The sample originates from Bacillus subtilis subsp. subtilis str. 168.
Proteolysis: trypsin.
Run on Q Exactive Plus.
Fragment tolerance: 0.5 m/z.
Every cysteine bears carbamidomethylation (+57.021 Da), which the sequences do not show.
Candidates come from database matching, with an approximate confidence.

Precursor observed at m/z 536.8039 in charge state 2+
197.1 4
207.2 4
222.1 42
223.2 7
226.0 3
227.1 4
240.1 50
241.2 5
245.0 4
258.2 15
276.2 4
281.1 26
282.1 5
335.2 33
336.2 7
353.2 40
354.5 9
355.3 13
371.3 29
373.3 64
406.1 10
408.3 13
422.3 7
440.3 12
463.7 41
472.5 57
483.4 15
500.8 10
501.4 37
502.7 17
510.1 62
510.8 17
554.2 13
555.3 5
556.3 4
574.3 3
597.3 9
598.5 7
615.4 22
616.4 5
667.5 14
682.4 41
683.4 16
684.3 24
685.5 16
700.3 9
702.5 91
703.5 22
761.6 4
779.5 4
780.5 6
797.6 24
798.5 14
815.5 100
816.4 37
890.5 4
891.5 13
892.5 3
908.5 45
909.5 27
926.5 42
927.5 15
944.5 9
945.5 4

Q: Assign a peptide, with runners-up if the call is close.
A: EKLSNKPEK
Confidence in the match: confident, 99%

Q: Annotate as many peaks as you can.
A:
258.2 b2
276.2 y2
353.2 b3-H2O
355.3 y3-H2O
371.3 b3
373.3 y3
408.3 y7^2
440.3 b4-H2O
472.5 y8^2
483.4 y4-H2O
501.4 y4
615.4 y5
616.4 y5 isotope
682.4 b6-H2O
700.3 b6
702.5 y6
703.5 y6 isotope
779.5 b7-H2O
780.5 b7-NH3
797.6 b7
815.5 y7
816.4 y7 isotope
908.5 b8-H2O
926.5 b8
927.5 b8 isotope

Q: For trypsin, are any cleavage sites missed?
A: 1, located after K2.

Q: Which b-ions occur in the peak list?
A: b2, b3, b6, b7 and b8.

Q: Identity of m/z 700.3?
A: Peak m/z 700.3 -> b6: the first 6 residues (EKLSNK), charge 1+.

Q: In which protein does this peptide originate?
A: Large ribosomal subunit protein uL3 (rplC, P42920), residues 58 to 66.